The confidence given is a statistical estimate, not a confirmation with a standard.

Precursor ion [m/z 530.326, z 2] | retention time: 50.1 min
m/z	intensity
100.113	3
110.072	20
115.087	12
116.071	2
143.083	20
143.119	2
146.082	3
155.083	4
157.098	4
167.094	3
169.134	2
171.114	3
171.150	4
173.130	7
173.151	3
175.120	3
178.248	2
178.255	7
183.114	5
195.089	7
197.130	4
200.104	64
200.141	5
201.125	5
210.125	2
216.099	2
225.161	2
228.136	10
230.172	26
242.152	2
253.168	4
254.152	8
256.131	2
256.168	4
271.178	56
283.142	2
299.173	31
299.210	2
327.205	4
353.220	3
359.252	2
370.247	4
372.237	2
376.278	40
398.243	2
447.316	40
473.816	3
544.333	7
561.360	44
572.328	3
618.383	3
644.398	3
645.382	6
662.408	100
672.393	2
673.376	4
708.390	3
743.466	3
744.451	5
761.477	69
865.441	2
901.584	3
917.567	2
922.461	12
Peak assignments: 376.278 [y1] | 447.316 [y2] | 561.360 [y3] | 662.408 [y4] | 761.477 [y5] | 917.567 [y7] | 143.083 [b2] | 200.104 [b3] | 299.173 [b4] | 398.243 [b5] | 359.252 [y1-NH3] | 544.333 [y3-NH3] | 644.398 [y4-H2O] | 645.382 [y4-NH3] | 743.466 [y5-H2O] | 744.451 [y5-NH3] | 372.237 [y5-H2O++] | 115.087 [a2] | 271.178 [a4] | 370.247 [a5] | 157.098 [internal GV] | 173.130 [internal VT-CO] | 183.114 [internal VT-H2O] | 201.125 [internal VT] | 216.099 [internal TN] | 228.136 [internal AGV] | 256.168 [internal GVV] | 327.205 [internal AGVV] | 230.172 [intact tag]
Peptide call: AAGVVTNAK(+229.16)
Est. probability: 0.99
Modified residues: a TMT 6/10/11-plex tag on K9
Elemental formula: C43[13C]4H83N12[15N]O14
Theoretical neutral mass: 1058.6287 Da
Intensity explained: 81%
Bonds covered: 7 of 8
Protein's organism: Desulfitobacterium hafniense
Precursor neutral mass: 1058.637 Da

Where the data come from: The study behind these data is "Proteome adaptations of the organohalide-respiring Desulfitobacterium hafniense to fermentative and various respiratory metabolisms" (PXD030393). Organism(s): Desulfitobacterium hafniense DCB-2. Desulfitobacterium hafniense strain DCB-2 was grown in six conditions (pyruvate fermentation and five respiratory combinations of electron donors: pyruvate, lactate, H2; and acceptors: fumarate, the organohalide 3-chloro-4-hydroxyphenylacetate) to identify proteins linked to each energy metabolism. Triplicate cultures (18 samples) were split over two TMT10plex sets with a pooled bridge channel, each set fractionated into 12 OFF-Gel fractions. Recorded for this sample: strain: DCB-2; material: cells; extract: OFF-Gel peptide fraction; fraction: 11. Peptides were produced with trypsin as the protease. The instrument was Orbitrap Fusion Lumos, and the fragmentation method was HCD.